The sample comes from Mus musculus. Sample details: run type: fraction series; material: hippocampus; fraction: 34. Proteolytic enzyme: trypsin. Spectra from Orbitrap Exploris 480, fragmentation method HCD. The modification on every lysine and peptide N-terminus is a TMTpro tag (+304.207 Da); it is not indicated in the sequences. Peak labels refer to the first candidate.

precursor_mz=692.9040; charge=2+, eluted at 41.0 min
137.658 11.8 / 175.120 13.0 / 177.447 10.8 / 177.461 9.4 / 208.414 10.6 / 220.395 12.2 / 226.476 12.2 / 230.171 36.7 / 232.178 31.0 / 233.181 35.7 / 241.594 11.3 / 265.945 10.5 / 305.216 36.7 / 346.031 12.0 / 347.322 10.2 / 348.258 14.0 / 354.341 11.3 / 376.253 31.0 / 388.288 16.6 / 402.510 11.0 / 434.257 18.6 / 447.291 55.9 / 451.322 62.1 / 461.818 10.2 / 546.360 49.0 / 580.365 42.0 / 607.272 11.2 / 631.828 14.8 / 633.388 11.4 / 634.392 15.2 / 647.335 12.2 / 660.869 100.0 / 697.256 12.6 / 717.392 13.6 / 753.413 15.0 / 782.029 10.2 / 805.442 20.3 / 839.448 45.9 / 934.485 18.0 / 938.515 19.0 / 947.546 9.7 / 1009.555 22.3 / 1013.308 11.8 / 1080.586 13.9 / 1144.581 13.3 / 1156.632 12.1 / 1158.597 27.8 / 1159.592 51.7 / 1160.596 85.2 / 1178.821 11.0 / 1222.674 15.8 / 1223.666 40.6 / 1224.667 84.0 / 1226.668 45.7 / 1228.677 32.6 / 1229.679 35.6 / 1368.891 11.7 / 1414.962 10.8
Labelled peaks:
  305.216 intact tag
  348.258 a1
  376.253 b1
  447.291 b2
  451.322 y1
  546.360 b3
  580.365 y2
  633.388 b4
  805.442 b6
  839.448 y5
  934.485 b7
  938.515 y6
  1009.555 y7
Best candidate: AAVSGDEK
Reliability: 99%
Cleavages seen: 6 of 7 | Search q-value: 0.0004 | Source protein: Intraflagellar transport protein 140 homolog (Ift140, E9PY46) | Location: 172-179 | Species: Mus musculus | Residues whose order the peaks leave open: G5-D6